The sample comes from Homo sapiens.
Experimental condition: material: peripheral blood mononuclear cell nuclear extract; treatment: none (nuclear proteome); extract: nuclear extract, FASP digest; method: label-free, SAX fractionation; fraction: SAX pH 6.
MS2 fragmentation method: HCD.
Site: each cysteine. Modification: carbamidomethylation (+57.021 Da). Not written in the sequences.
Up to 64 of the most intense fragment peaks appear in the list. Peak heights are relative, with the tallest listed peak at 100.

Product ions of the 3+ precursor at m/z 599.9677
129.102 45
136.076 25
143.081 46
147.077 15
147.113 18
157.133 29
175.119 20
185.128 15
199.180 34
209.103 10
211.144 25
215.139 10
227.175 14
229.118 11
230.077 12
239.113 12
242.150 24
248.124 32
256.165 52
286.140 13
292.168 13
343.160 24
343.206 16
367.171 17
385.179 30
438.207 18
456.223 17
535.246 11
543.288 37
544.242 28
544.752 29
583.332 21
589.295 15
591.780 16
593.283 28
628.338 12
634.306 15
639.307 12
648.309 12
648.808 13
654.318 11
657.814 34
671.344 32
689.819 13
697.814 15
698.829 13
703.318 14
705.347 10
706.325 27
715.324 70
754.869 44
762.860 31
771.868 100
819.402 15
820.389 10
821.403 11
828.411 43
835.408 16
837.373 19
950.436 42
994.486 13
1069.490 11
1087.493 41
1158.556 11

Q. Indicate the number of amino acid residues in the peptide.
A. 16 amino acid residues.

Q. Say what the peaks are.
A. 143.081 (b2+); 147.077 (y1+); 157.133 (AL-CO internal); 185.128 (AL internal); 199.180 (LL-CO internal); 209.103 (HA internal); 227.175 (LL internal); 229.118 (LD internal); 230.077 (DN internal); 239.113 (HT internal); 248.124 (y2+); 256.165 (b3+); 343.160 (LDN internal); 367.171 (y3-H2O+); 385.179 (y3+); 438.207 (y4-H2O+); 456.223 (y4+); 535.246 (y9-H2O++); 544.242 (y9++); 591.780 (y10-H2O++); 593.283 (y5+); 648.808 (y11-H2O++); 657.814 (y11++); 706.325 (y12-H2O++); 715.324 (y12++); 762.860 (y13-H2O++); 771.868 (y13++); 819.402 (y14-H2O++); 828.411 (y14++); 835.408 (y7+); 950.436 (y8+); 1069.490 (y9-H2O+); 1087.493 (y9+)

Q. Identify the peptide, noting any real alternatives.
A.
1) AALLDNLHDELHAHTQ 0.99